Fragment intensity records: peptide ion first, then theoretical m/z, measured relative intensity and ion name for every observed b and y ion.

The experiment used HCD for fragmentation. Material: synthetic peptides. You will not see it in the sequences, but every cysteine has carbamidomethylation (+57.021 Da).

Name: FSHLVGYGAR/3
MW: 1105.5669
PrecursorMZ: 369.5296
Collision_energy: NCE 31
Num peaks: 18
123.582 2 y2^2+
152.092 2 y3^2+
175.119 76 y1
235.108 22 b2
243.129 3 b4^2+
246.156 11 y2
262.135 6 y5^2+
303.178 100 y3
372.167 42 b3
402.706 1 b7^2+
466.241 26 y4
480.257 10 y9^2+
485.251 15 b4
523.262 60 y5
584.319 3 b5
622.331 15 y6
641.341 10 b6
735.415 8 y7

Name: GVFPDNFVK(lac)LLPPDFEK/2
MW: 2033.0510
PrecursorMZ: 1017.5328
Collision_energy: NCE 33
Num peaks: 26
147.113 2 y1
157.097 2 b2
276.155 2 y2
304.166 2 b3
423.224 5 y3
516.245 1 b5
538.251 2 y4
595.316 1 b10^2+
630.288 1 b6
635.304 11 y5
732.356 100 y6
777.357 1 b7
845.440 12 y7
876.425 1 b8
939.488 1 y15^2+
944.480 1 b16^2+
958.524 5 y8
1076.541 1 b9
1158.641 10 y9
1189.625 1 b10
1257.709 4 y10
1302.709 1 b11
1404.777 1 y11
1518.820 1 y12
1633.847 1 y13
1730.900 2 y14

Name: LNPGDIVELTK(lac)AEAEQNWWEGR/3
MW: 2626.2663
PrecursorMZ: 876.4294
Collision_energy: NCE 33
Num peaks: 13
175.119 14 y1
228.134 100 b2
232.140 10 y2
325.187 6 b3
361.183 8 y3
547.262 11 y4
733.342 8 y5
847.385 10 y6
975.443 10 y7
1104.486 10 y8
1175.523 11 y9
1304.565 7 y10
1375.603 9 y11

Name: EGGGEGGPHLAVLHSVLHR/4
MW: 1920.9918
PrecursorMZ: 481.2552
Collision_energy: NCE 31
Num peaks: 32
175.119 41 y1
187.071 30 b2
244.093 21 b3
306.185 5 y5^2+
312.178 9 y2
374.714 31 y6^2+
382.237 1 y10^3+
425.262 19 y3
427.923 12 y11^3+
460.274 17 y12^3+
479.281 18 y13^3+
498.288 100 y14^3+
516.309 15 y9^2+
524.330 18 y4
541.302 16 y15^3+
560.309 24 y16^3+
572.851 13 y10^2+
579.317 15 y17^3+
598.324 4 y18^3+
611.362 70 y5
641.381 9 y11^2+
689.907 2 y12^2+
718.418 1 y13^2+
746.928 4 y14^2+
748.421 14 y6
749.376 2 b16^2+
839.960 2 y16^2+
861.505 2 y7
960.574 1 y8
1031.611 2 y9
1144.695 2 y10
1174.585 1 b13